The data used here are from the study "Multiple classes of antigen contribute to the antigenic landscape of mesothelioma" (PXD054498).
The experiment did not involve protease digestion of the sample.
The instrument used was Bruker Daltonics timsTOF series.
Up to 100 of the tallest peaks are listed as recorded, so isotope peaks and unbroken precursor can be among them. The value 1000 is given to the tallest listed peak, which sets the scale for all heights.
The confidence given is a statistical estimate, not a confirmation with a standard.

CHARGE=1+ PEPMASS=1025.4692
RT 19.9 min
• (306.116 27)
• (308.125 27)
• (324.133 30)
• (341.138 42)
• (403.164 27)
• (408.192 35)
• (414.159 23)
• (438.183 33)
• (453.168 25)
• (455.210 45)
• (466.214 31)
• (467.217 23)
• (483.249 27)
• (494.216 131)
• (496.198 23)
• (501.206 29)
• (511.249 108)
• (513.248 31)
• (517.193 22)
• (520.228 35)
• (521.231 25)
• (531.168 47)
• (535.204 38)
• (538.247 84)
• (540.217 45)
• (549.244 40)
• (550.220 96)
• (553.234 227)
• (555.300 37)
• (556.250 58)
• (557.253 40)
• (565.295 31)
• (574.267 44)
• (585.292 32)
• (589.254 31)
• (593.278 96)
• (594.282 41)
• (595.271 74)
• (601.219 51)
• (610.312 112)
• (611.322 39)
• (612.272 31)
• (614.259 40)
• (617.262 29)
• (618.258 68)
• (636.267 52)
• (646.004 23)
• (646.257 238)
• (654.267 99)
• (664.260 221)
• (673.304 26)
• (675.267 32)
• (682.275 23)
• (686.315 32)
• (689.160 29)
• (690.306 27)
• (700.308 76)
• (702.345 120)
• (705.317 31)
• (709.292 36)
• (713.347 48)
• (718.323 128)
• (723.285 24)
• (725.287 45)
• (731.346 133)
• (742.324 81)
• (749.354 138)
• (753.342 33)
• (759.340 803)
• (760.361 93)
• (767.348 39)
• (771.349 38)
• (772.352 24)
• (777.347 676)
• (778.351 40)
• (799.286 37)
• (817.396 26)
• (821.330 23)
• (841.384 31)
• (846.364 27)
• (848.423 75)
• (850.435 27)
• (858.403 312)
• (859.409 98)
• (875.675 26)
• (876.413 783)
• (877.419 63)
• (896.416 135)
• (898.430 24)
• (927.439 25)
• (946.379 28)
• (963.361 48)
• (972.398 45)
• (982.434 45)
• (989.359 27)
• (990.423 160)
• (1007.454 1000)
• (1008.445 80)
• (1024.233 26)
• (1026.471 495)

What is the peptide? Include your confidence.
1. EHGPENIVM [0.99]

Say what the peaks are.
324.133 (b3) | 341.138 (internal-PEN) | 403.164 (b4-H2O) | 550.220 (b5) | 636.267 (a6) | 646.257 (b6-H2O) | 664.260 (b6) | 702.345 (y6) | 742.324 (y7-NH3) | 749.354 (a7) | 759.340 (b7-H2O) | 777.347 (b7) | 778.351 (b7 M+1) | 848.423 (a8) | 858.403 (b8-H2O) | 859.409 (b8-H2O M+1) | 876.413 (b8) | 877.419 (b8 M+1) | 896.416 (y8) | 1007.454 (p-H2O) | 1008.445 (p-NH3)

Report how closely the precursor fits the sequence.
The error is -2.8 ppm relative to the theoretical m/z of 1025.4721.